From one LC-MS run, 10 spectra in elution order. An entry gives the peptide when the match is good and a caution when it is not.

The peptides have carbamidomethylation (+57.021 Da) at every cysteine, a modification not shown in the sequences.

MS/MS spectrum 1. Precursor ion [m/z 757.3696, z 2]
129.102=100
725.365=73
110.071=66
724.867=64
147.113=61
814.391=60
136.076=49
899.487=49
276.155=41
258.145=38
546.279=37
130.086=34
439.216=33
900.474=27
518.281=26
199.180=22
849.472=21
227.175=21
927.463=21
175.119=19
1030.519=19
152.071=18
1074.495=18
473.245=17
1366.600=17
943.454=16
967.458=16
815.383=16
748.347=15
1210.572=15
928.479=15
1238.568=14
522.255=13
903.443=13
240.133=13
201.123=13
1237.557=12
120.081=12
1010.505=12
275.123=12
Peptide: GRFNAPGNIM[Oxidation]YEK selected as M+1
Assignment confidence: high
Close rivals: none found
Modifications: oxidation on M10; Elemental formula: C66H101N19O20S; Bonds covered: 6 of 12; Neutral mass: 1512.725 Da (M+1 peak); Residues whose order the peaks leave open: G1-A5, P6-N8
Fragment matches: 147.113 y1; 276.155 y2; 439.216 y3; 967.458 y8; 546.279 b5; 814.391 b8; 927.463 b9; 1074.495 b10; 1237.557 b11; 1366.600 b12; 129.102 y1-H2O; 130.086 y1-NH3; 258.145 y2-H2O; 522.255 y4-CH4SO; 1010.505 b10-CH4SO; 518.281 a5; 724.867 p-CH4SO++; 748.347 p-NH3++; 120.081 imm(F); 136.076 imm(Y); 725.365 p-CH4SO++ iso1; 1238.568 b11 iso1

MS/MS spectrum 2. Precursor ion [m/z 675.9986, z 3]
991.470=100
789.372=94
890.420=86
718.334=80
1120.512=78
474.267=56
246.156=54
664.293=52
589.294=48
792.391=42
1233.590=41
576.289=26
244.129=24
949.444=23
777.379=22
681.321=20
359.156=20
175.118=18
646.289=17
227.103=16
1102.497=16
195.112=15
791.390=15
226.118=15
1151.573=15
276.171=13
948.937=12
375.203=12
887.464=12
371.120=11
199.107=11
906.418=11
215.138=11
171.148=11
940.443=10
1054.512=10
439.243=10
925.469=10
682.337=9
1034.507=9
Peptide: KDDGTFKIETTAEDVEAR selected as M+1
Assignment confidence: very high
Close rivals: none found
Modifications: none; Elemental formula: C85H137N23O34; Bonds covered: 15 of 17; Neutral mass: 2024.974 Da (M+1 peak); Residues whose order the peaks leave open: G4-F6
Fragment matches: 175.118 y1; 246.156 y2; 375.203 y3; 474.267 y4; 589.294 y5; 718.334 y6; 789.372 y7; 890.420 y8; 991.470 y9; 1120.512 y10; 1233.590 y11; 948.937 y17++; 244.129 b2; 359.156 b3; 664.293 b6; 792.391 b7; 1034.507 b9; 1102.497 y10-H2O; 226.118 b2-H2O; 227.103 b2-NH3; 646.289 b6-H2O; 887.464 b8-H2O; 276.171 internal FK; 949.444 y17++ iso1

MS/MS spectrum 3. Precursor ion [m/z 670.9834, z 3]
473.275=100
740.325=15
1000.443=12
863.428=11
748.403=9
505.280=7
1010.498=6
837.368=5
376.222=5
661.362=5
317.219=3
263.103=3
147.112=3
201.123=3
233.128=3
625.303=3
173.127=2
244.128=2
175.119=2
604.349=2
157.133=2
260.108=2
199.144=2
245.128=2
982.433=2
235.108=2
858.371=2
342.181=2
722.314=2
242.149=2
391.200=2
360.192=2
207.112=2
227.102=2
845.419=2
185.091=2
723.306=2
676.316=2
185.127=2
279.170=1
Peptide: KFDFSDPYFDSGVGMAVK selected as M+1
Assignment confidence: very high
Close rivals: none found
Modifications: none; Elemental formula: C93H132N20O28S; Bonds covered: 12 of 17; Neutral mass: 2009.928 Da (M+1 peak); Residues whose order the peaks leave open: K1-D3, F4-S5, G14-M15, A16-V17
Fragment matches: 147.112 y1; 317.219 y3; 505.280 y5; 604.349 y6; 661.362 y7; 748.403 y8; 863.428 y9; 1010.498 y10; 391.200 b3; 625.303 b5; 740.325 b6; 837.368 b7; 1000.443 b8; 845.419 y9-H2O; 722.314 b6-H2O; 723.306 b6-NH3; 982.433 b8-H2O; 244.128 internal SGV; 260.108 internal GMA

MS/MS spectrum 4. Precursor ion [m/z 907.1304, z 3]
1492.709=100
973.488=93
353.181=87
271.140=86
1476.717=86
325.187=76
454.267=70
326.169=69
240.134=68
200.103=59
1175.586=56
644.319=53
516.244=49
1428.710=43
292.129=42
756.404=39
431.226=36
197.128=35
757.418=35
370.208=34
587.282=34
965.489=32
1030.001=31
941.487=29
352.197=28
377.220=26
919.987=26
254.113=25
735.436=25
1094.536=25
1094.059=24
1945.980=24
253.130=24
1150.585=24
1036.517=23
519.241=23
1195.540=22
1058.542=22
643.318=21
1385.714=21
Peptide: QAAVYAGIP[Oxidation]VEKPALTLN[Deamidated]NLCGSGMK
Assignment confidence: very low
Close rivals: QAAVYAGIPVEKP[Oxidation]ALTLN[Deamidated]NLCGSGMK (very low); QAAVYAGIPVEKPALTLN[Deamidated]NLCGSGM[Oxidation]K (very low); QAAVYAGIPVEKPALTLNN[Deamidated]LCGSGM[Oxidation]K (very low)
The doubt is over which residue is modified.
Neutral mass: 2718.369 Da
Fragment matches (top candidate): 1195.540 y11; 1476.717 y14; 1945.980 y18; 973.488 y18++; 1058.542 y20++; 1094.059 y21++; 1175.586 y22++; 200.103 b2; 271.140 b3; 370.208 b4; 253.130 b3-H2O; 254.113 b3-NH3; 352.197 b4-H2O; 353.181 b4-NH3; 516.244 b5-NH3; 587.282 b6-NH3; 643.318 b7-H2O; 756.404 b8-H2O; 292.129 internal YAG; 454.267 internal VEKP

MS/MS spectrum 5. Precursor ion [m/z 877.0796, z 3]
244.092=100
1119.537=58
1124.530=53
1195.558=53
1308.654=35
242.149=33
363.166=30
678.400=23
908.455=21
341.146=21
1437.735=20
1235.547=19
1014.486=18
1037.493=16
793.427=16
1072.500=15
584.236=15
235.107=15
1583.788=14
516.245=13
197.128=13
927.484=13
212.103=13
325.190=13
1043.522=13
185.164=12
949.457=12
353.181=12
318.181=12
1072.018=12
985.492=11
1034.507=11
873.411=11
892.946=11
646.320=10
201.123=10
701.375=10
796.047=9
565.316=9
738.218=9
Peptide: AGDFPNENEAFKLASEDDLNRLY selected as M+1
Assignment confidence: very high
Close rivals: none found
Modifications: none; Elemental formula: C115H170N30O41; Bonds covered: 12 of 22; Neutral mass: 2628.217 Da (M+1 peak); Residues whose order the peaks leave open: A1-D3, P5-E7, N8-A10, F11-K12, N20-Y23
Fragment matches: 565.316 y4; 678.400 y5; 793.427 y6; 908.455 y7; 1037.493 y8; 1124.530 y9; 1195.558 y10; 1308.654 y11; 1583.788 y13; 949.457 y16++; 1119.537 y19++; 244.092 b3; 646.320 y11-NH3++; 584.236 b6-H2O; 212.103 internal PN; 341.146 internal PNE

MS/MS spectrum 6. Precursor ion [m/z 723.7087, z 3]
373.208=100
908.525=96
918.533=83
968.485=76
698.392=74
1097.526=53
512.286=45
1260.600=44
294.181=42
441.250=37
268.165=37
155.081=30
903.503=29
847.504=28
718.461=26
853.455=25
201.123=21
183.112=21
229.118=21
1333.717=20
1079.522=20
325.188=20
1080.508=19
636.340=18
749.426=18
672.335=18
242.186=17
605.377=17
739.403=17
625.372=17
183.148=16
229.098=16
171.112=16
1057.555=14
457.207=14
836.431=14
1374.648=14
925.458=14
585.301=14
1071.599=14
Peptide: LDLKPMPLYEDNNLAFFK selected as M+1
Assignment confidence: very high
Close rivals: none found
Modifications: none; Elemental formula: C102H154N22O28S; Bonds covered: 10 of 17; Neutral mass: 2168.104 Da (M+1 peak); Residues whose order the peaks leave open: L1-D2, L3-M6, P7-L8, F17-K18
Fragment matches: 294.181 y2; 441.250 y3; 512.286 y4; 625.372 y5; 853.455 y7; 968.485 y8; 1097.526 y9; 1260.600 y10; 229.118 b2; 698.392 b6; 908.525 b8; 1071.599 b9; 836.431 y7-NH3; 1079.522 y9-H2O; 1080.508 y9-NH3; 201.123 a2; 229.098 internal PM; 242.186 internal LK; 457.207 internal DNNL

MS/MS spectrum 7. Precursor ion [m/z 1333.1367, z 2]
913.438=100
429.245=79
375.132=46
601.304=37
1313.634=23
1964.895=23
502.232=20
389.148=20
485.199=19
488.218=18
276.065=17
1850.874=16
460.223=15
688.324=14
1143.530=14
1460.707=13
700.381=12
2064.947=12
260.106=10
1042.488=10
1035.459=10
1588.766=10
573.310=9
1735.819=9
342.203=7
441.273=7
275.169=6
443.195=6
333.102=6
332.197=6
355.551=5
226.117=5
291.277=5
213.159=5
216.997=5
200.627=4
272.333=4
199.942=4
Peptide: VCDILVN[Deamidated]GGFGAFGLTEPGAGSDPGAGK selected as M+1
Assignment confidence: high
Close rivals: none found
Modifications: deamidation on N7; Elemental formula: C116H178N30O40S; Bonds covered: 16 of 27; Neutral mass: 2664.259 Da (M+1 peak); Residues whose order the peaks leave open: V1-C2, N7-G9, G11-A12, G14-L15, P18-A20, G21-D23, A26-K28
Fragment matches: 275.169 y3; 332.197 y4; 429.245 y5; 688.324 y8; 913.438 y11; 1042.488 y12; 1143.530 y13; 1313.634 y15; 1460.707 y16; 1588.766 y18; 1735.819 y19; 1964.895 y22; 260.106 b2; 375.132 b3; 488.218 b4; 601.304 b5; 700.381 b6; 460.223 a4; 573.310 a5; 213.159 internal LV; 226.117 internal PGA; 276.065 internal CD; 342.203 internal DIL; 389.148 internal CDI; 441.273 internal DILV; 485.199 internal PGAGSD; 502.232 internal CDIL

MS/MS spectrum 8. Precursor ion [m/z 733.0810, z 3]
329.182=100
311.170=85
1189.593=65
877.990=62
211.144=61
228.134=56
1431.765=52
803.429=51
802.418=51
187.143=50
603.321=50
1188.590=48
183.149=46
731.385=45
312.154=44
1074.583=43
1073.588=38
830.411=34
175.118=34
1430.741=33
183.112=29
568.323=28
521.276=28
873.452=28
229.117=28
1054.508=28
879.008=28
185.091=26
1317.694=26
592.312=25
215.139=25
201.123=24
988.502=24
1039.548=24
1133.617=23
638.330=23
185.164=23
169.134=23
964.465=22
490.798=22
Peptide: LNTLPIINKDGTLAYFVFR selected as M+2
Assignment confidence: high
Close rivals: none found
Modifications: none; Elemental formula: C104H163N25O27; Bonds covered: 9 of 18; Neutral mass: 2196.221 Da (M+2 peak); Residues whose order the peaks leave open: L1-N2, L4-I7, N8-K9, G11-L13, F16-F18
Fragment matches: 175.118 y1; 568.323 y4; 731.385 y5; 802.418 y6; 1073.588 y9; 1188.590 y10; 1430.741 y12; 228.134 b2; 329.182 b3; 311.170 b3-H2O; 312.154 b3-NH3; 1074.583 y9 iso1; 1189.593 y10 iso1

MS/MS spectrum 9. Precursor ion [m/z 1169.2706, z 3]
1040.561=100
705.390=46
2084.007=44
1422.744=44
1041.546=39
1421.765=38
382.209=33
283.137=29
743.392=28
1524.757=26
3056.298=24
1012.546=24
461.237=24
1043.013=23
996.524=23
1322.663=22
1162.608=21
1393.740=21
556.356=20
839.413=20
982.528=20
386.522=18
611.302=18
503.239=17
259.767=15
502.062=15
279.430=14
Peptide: FRPDNLPTVPANVPLVADM[Oxidation]SSNILSEVYDVSK selected as M+2
Assignment confidence: low
Close rivals: FRPDNLPTVPANVPLVADM[Oxidation]SSN[Deamidated]ILSEVYDVSK selected as M+1 (very low)
Deamidation and a 13C precursor both add about 1 Da.
Neutral mass: 3504.790 Da (M+2 peak)
Fragment matches (top candidate): 611.302 y5; 839.413 y7; 743.392 b6; 1040.561 b9; 1322.663 b12; 1421.765 b13; 1162.608 p-H2O+++; 382.209 internal VPAN

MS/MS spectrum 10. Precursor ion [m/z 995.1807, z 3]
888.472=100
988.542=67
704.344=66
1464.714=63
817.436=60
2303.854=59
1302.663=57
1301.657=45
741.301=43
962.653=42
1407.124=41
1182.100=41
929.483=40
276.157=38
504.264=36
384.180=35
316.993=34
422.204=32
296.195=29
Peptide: LTVYLDVVNNMLAAYGGEAVALAELDEK selected as M+2
Assignment confidence: high
Close rivals: none found
Modifications: none; Elemental formula: C133H213N31O44S; Bonds covered: 7 of 27; Neutral mass: 2982.520 Da (M+2 peak); Residues whose order the peaks leave open: L1-A14, G16-V20, A23-E24, L25-D26, E27-K28
Fragment matches: 276.157 y2; 504.264 y4; 704.344 y6; 817.436 y7; 888.472 y8; 1301.657 y13; 1464.714 y14; 296.195 b3-H2O; 1302.663 y13 iso1

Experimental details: Species listed for the study: Anaerostipes caccae and Pseudoramibacter alactolyticus. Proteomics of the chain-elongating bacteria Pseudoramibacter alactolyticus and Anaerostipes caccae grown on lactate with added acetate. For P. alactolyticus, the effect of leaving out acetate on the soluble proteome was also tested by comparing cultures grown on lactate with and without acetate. Enzyme: trypsin. Mass spectrometer Q Exactive, fragmentation HCD.